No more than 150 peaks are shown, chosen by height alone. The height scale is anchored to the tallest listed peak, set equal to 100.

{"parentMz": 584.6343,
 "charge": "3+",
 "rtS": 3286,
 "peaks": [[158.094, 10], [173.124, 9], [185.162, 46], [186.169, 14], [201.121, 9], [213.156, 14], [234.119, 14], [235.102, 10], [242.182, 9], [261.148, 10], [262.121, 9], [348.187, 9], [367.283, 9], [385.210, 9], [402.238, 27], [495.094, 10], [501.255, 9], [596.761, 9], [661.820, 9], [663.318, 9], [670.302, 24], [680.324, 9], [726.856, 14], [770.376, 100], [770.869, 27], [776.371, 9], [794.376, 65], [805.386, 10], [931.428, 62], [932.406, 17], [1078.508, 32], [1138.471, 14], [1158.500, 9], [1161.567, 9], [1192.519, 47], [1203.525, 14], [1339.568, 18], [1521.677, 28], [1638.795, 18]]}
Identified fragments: 402.238 y3 +NLR, 680.324 y5 +YD, 794.376 y6 +N, 931.428 y7 +H, 1078.508 y8 +F, 1192.519 y9 +N, 670.302 y10^2+ +F, 726.856 y11^2+ +L, 770.376 y12^2+ +S, 1638.795 y13 +V, 213.156 b2 +LV, 158.094 y1-NH3, 385.210 y3-NH3, 663.318 y5-NH3, 776.371 y6-H2O, 185.162 a2, 201.121 internal-SL, 348.187 internal-SLF
Candidates:
#1 LVSLFNFHNYDNLR 99%
Modifications: none
Molecular formula: C81H118N22O22
Mass error: +1.1 ppm
From protein: Glutaminase liver isoform, mitochondrial (Gls2, Q571F8)
Protein positions: 454-467
Taxon: Mus musculus
Neutral mass: 1750.881 Da
Residues the ladder does not order: Y10-D11, N12-R14

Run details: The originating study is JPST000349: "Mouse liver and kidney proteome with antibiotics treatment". Sample species: Mus musculus. The protein sample was treated with trypsin for digestion. Tandem mass spectra were obtained on TripleTOF 5600.